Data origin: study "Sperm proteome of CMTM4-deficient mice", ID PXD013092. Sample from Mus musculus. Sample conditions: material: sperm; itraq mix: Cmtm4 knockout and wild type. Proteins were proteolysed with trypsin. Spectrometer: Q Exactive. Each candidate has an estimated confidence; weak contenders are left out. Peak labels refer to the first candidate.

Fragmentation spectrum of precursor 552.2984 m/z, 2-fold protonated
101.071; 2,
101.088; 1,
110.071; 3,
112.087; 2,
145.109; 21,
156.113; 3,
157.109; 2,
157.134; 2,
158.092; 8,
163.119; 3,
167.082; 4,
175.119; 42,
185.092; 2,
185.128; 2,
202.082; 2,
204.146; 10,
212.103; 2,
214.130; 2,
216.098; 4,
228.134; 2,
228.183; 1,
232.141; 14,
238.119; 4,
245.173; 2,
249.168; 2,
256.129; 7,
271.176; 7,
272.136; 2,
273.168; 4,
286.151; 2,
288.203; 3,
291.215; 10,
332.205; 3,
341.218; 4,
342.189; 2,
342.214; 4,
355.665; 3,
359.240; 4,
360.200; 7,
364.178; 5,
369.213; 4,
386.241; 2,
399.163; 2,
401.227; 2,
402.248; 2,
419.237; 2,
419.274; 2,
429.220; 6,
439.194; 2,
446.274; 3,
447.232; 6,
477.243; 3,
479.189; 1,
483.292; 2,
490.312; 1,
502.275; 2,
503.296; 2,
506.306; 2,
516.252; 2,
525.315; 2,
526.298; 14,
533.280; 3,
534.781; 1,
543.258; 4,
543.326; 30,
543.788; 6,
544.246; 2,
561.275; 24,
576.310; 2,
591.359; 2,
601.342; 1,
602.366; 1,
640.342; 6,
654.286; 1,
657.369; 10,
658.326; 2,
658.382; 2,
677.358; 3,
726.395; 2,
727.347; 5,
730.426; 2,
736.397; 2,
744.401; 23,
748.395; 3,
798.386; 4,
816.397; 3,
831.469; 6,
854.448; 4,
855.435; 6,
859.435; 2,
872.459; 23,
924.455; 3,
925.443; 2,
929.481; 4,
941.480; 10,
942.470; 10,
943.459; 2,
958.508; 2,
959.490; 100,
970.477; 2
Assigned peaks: y1 +R = 175.119, y2 +L = 288.203, y3 +A = 359.240, y4 +S = 446.274, y5 +P = 543.326, y6 +N = 657.369, y7 +S = 744.401, y8 +Q = 872.459, b1 +(+144.10)-S = 232.141, b2 +Q = 360.200, b3 +S = 447.232, b4 +N = 561.275, b5 +P = 658.326, b7 +SA = 816.397, b8 +L = 929.481, y1-H2O = 157.109, y1-NH3 = 158.092, y2-NH3 = 271.176, y3-NH3 = 342.214, y5-H2O = 525.315, y5-NH3 = 526.298, y6-NH3 = 640.342, y7-H2O = 726.395, y8-H2O = 854.448, y8-NH3 = 855.435, b2-H2O = 342.189, b3-H2O = 429.220, b4-NH3 = 544.246, b6-H2O = 727.347, b7-H2O = 798.386, a1 = 204.146, a2 = 332.205, a3 = 419.237, a4 = 533.280, precursor-NH3++ = 543.788, int(AL-CO) = 157.134, int(PS-H2O) = 167.082, int(PS) = 185.092, int(AL) = 185.128, int(SN) = 202.082, int(NP) = 212.103, int(QS) = 216.098, int(PSA-H2O) = 238.119, int(PSA) = 256.129, int(PSAL) = 369.213, immonium Q = 101.071, immonium R-NH3 = 112.087, tag ion = 145.109
Sequence: (+144.10)-SQSNPSALR
Est. probability: 99%
PTMs: an iTRAQ 4-plex tag on the N-terminus
Molecular formula: C42[13C]3H78N15[15N]O16
Monoisotopic mass: 1102.5853 Da
Precursor error: -2.7 ppm
Share of listed intensity explained: 60%
Bonds covered: 8 of 8
Protein: Transitional endoplasmic reticulum ATPase (Vcp, Q01853)
Protein positions: 457-465
Taxon: Mus musculus
Measured neutral mass: 1102.582 Da
Specificity: one end was not made by the enzyme
Stretches of unproven order: none